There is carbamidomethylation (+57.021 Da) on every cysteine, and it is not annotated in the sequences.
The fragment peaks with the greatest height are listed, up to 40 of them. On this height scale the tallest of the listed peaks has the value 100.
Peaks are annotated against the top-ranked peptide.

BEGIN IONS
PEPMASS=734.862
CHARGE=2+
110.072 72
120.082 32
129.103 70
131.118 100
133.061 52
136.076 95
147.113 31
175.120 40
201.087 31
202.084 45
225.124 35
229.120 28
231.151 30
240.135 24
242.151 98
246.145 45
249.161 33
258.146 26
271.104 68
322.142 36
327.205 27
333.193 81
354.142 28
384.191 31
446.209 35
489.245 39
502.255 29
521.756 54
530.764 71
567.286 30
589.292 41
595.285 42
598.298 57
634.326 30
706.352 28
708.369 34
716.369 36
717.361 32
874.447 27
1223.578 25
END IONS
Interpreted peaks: 110.07 imm H | 133.06 y1 | 136.08 imm Y | 225.12 b2-NH3 | 229.12 y2-NH3 | 242.15 b2 | 246.15 y2 | 322.14 TGY internal | 354.14 TDH internal | 502.26 b9^2 | 521.76 b10-H2O^2 | 530.76 b10^2 | 567.29 y5 | 595.29 b5 | 708.37 b6 | 874.45 y8 | 1223.58 b11
First choice: LQTDHIGHTGYIN, 0.99
Explained intensity: 45%; Backbone bonds with an ion: 8 of 12; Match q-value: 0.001; Source protein: Small ribosomal subunit protein RACK1 (cpc-2, Q01369); Position in protein: 184-196; Organism: Neurospora crassa

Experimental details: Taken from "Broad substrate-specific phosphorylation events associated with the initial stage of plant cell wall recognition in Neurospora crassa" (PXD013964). The sample was prepared from Neurospora crassa. Conditions of this sample: strain: FGSC 2489; genotype: wild type; medium: Vogel's salts, pre-grown on 2% sucrose; treatment: cellobiose; dose: 0.5%; time: 2 minute. The protein sample was treated with trypsin for digestion. Which instrument? Q Exactive.